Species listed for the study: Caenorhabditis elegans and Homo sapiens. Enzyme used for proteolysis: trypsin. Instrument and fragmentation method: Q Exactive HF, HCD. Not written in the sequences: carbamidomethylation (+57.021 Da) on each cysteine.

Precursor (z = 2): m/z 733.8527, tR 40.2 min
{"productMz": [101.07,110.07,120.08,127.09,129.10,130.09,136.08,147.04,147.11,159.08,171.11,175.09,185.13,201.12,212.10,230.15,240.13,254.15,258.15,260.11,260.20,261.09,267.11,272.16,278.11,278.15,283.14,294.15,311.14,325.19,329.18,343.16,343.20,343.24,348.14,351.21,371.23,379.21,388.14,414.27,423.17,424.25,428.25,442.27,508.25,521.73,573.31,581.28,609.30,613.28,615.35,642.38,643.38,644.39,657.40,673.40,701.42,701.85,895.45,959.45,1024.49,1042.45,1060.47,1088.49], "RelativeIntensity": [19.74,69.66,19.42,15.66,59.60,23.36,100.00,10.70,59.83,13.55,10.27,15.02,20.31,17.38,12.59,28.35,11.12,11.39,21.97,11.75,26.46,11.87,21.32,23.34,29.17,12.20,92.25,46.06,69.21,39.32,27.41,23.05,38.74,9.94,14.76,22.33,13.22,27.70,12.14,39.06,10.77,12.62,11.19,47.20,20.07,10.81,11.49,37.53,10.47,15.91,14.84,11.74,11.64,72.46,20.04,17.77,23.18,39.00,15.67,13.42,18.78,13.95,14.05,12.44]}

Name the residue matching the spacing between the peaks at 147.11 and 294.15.
The spacing of 147.04 matches methionine (M) with oxidation, whose residue mass is 147.04.

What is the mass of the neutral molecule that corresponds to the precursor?
1465.691 Da. Working: subtract the proton mass 1.00728 from the m/z, then multiply by 2.

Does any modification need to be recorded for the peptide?
Yes, it is modified: oxidation on M12.

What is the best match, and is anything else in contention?
  AGIHETSYNSIM[Oxidation]K (confident, 99%)

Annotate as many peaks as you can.
| m/z | ion |
|---|---|
| 147.11 | y1+ |
| 294.15 | y2+ |
| 959.45 | y8+ |
| 1088.49 | y9+ |
| 613.28 | y10++ |
| 379.21 | b4+ |
| 508.25 | b5+ |
| 609.30 | b6+ |
| 1060.47 | b10+ |
| 129.10 | y1-H2O+ |
| 130.09 | y1-NH3+ |
| 230.15 | y2-CH4SO+ |
| 895.45 | y8-CH4SO+ |
| 1024.49 | y9-CH4SO+ |
| 581.28 | y10-CH4SO++ |
| 1042.45 | b10-H2O+ |
| 521.73 | b10-H2O++ |
| 101.07 | a2+ |
| 351.21 | a4+ |
| 701.85 | precursor-CH4SO++ |
| 110.07 | immonium H |
| 136.08 | immonium Y |